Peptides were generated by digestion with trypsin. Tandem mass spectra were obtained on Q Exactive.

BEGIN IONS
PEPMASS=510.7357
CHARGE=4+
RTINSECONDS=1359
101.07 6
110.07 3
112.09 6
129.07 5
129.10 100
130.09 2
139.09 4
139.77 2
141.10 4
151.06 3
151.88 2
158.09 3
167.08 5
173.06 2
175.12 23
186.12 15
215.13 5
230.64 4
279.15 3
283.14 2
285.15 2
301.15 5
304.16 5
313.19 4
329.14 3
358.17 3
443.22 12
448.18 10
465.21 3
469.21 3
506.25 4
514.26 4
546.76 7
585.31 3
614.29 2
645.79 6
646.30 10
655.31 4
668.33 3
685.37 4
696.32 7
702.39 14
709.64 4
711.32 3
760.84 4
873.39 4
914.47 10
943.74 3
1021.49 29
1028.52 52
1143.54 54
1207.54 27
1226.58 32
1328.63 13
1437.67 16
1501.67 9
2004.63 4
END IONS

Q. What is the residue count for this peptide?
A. Number of residues: 18.

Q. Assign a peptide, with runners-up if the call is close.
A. GKDGVGATM(ox)DNM(ox)ELERER - very strong, 99%

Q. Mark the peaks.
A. immonium R-NH3 112.09, y1-NH3 158.09, y1 175.12, b2 186.12, y3++ 230.64, b3-H2O 283.14, int. GVGA 285.15, b3 301.15, y2 304.16, int. DGVG 329.14, b4 358.17, b6 514.26, y8++ 546.76, b7 585.31, b8-H2O 668.33, y5 702.39, y7-CH4SO 914.47, y8-CH4SO 1028.52, y9-CH4SO 1143.54, y9 1207.54

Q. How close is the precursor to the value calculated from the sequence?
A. The computed m/z is 510.7335; the error is therefore +4.4 ppm.

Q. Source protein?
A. Elongation factor G (fusA, A0A0B7GY56, Treponema phagedenis), residues 43 to 60 (not unique: other genes encoding it, 1).

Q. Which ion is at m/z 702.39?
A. mz=702.39; ion=y5; description=the last 5 residues (LERER), charge 1+